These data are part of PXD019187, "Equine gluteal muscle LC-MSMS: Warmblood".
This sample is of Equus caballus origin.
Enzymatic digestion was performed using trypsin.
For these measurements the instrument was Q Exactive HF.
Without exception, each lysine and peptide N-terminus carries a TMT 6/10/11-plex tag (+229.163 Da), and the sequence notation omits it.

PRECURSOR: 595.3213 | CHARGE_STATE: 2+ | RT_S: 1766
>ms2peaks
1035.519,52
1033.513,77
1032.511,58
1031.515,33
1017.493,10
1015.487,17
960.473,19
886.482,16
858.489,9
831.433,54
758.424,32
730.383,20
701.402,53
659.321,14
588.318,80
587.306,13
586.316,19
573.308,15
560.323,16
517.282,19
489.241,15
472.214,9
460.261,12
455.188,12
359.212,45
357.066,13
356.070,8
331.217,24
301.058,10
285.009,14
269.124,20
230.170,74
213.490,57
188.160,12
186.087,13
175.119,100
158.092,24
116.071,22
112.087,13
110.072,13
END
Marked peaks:
- 175.119: y1+ +R
- 489.241: y4+ +GQE
- 730.383: y7+ +GAI
- 831.433: y8+ +T
- 359.212: b1+ +E
- 460.261: b2+ +T
- 517.282: b3+ +G
- 588.318: b4+ +A
- 701.402: b5+ +I
- 758.424: b6+ +G
- 886.482: b7+ +Q
- 158.092: y1-NH3+
- 472.214: y4-NH3+
- 331.217: a1+
- 560.323: a4+
- 858.489: a7+
- 586.316: precursor-H2O++
- 186.087: internal-GQ
- 112.087: imm(R-NH3)
- 230.170: tag ion
Putative peptide: ETGAIGQER
Conf.: 99%
Mods: only the fixed ones | Elemental formula: C46[13C]4H85N14[15N]O18 | Matched intensity: 57% | Cleavages seen: 8 of 8 | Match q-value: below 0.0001 | Residues whose order the peaks leave open: none